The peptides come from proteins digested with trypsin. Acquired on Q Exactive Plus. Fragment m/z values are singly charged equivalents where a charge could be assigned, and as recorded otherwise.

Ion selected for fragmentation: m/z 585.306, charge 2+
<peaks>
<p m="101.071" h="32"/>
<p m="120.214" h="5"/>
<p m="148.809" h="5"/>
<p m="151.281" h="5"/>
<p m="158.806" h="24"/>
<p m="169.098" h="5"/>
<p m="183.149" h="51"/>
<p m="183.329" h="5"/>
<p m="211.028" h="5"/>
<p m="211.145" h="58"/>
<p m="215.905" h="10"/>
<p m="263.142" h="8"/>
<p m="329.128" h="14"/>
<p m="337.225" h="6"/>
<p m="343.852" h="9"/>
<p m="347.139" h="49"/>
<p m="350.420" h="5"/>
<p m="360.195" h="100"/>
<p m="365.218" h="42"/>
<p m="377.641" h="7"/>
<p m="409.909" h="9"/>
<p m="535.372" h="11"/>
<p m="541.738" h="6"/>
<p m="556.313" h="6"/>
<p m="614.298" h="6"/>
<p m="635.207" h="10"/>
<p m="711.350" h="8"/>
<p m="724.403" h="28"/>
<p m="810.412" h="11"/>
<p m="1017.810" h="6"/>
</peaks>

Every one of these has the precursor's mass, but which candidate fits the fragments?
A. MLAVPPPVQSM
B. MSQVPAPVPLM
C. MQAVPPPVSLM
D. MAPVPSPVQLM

Chosen: B (MSQVPAPVPLM). Matched b and y fragment ions: 0 for A, 8 for B, 1 for C and 1 for D.

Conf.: 99%
Fragment annotation:
imm. Q	101.071
int. PA	169.098
int. PL-CO	183.149
int. PL	211.145
y2	263.142
b3-H2O	329.128
b3	347.139
y3	360.195
int. VPAP	365.218
y5	556.313
b6	614.298
b7	711.350
y7	724.403
b8	810.412